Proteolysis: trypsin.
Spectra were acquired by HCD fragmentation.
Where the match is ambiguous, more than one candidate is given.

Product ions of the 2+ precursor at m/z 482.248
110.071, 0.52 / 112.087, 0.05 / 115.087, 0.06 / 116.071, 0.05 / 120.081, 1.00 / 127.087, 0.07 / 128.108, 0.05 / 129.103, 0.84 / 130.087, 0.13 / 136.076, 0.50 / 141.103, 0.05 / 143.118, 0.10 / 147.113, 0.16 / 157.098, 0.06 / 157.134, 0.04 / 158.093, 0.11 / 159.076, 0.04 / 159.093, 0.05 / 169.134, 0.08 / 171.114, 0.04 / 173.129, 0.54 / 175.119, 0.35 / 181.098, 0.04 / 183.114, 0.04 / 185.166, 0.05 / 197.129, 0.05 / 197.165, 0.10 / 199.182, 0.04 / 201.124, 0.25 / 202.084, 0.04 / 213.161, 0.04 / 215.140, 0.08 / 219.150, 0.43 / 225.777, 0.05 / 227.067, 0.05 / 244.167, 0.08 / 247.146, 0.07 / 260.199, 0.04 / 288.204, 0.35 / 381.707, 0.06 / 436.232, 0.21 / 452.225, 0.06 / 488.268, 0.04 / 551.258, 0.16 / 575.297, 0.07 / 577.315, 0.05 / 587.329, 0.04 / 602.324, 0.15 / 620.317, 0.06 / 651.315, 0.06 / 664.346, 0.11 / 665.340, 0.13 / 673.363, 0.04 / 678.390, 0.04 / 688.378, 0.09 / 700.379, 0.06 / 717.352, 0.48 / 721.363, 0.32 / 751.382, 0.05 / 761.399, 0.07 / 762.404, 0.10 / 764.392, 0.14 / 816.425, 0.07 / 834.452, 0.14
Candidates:
* FVDAQDIR (very strong, 99%)
Modifications: none; Molecular formula: C42H66N12O14; Matched intensity: 32%; Observed mass: 962.481 Da; Order not shown by the fragments: A4-D6
What each peak is: 112.09 (R-NH3 immonium); 120.08 (F immonium); 158.09 (y1-NH3); 175.12 (y1); 219.15 (a2); 247.15 (b2); 288.20 (y2); 602.32 (y5); 717.35 (y6); 816.43 (y7)